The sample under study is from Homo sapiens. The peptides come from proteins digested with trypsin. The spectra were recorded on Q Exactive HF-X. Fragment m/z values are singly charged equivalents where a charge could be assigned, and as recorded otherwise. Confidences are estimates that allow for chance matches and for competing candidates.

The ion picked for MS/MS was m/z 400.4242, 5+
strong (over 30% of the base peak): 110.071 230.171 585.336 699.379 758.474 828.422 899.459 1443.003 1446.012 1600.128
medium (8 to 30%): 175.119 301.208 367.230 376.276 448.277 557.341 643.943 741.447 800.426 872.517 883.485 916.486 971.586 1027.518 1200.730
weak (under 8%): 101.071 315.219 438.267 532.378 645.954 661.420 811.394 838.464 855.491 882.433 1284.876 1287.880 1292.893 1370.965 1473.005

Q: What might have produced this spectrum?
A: [TMT6plex]-AFHNEAQVNPERK[TMT6plex], confident, 99%

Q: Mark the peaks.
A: 101.071 -> immonium Q, 110.071 -> immonium H, 230.171 -> cleaved tag, 301.208 -> b1, 376.276 -> y1, 448.277 -> b2, 532.378 -> y2, 557.341 -> a3, 585.336 -> b3, 661.420 -> y3, 699.379 -> b4, 741.447 -> y4-17, 758.474 -> y4, 800.426 -> a5, 811.394 -> b5-17, 828.422 -> b5, 855.491 -> y5-17, 872.517 -> y5, 882.433 -> b6-17, 899.459 -> b6, 971.586 -> y6, 1027.518 -> b7

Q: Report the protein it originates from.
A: T-complex protein 1 subunit alpha (TCP1, P17987), residues 469 to 481.

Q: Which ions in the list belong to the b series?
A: b1, b2, b3, b4, b5, b6 and b7.

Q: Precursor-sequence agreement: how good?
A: Calculation gives m/z 400.4242, hence an error of -0.1 ppm.